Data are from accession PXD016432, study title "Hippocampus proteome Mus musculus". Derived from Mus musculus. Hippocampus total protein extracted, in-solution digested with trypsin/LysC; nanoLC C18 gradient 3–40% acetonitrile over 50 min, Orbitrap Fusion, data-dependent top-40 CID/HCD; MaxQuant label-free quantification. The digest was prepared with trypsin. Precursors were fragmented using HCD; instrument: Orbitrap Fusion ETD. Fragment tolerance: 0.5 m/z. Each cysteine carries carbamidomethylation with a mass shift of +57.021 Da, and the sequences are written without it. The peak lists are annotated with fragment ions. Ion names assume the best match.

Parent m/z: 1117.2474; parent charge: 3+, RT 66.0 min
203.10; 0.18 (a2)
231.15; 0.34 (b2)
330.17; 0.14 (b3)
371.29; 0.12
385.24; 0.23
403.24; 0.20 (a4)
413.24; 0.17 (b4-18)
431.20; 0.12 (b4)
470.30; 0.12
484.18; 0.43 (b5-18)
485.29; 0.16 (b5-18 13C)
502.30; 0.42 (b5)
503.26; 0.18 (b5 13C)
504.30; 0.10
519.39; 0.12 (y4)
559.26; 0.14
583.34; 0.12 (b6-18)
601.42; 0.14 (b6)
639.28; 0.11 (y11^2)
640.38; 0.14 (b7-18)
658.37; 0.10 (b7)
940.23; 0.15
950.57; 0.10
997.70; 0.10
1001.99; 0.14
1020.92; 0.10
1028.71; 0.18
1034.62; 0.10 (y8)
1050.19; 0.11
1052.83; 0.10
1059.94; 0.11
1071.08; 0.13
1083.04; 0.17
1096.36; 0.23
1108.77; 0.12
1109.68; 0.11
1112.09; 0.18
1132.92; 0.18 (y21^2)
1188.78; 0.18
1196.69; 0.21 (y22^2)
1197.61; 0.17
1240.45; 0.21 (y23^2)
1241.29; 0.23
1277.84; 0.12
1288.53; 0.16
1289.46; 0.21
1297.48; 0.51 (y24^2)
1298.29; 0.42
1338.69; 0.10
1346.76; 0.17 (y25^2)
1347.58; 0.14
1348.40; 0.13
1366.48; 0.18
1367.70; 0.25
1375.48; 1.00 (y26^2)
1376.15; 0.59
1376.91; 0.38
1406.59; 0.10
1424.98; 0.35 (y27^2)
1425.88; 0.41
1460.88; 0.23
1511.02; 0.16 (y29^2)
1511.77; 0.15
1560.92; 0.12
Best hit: MVVTAVGVNSQTGIIFTLLGAGGEEEEKKDEK
Conf.: fairly high, 90%
Lower-ranked matches: -
Chemical formula: C145H241N37O51S | Mass error: +2.4 ppm | Bond coverage: 13 of 31 | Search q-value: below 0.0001 | Taxon: Mus musculus | Observed mass: 3348.720 Da | Residues whose order the peaks leave open: M1-V2, T12-A21, G22-E24, E25-K28, K29-K32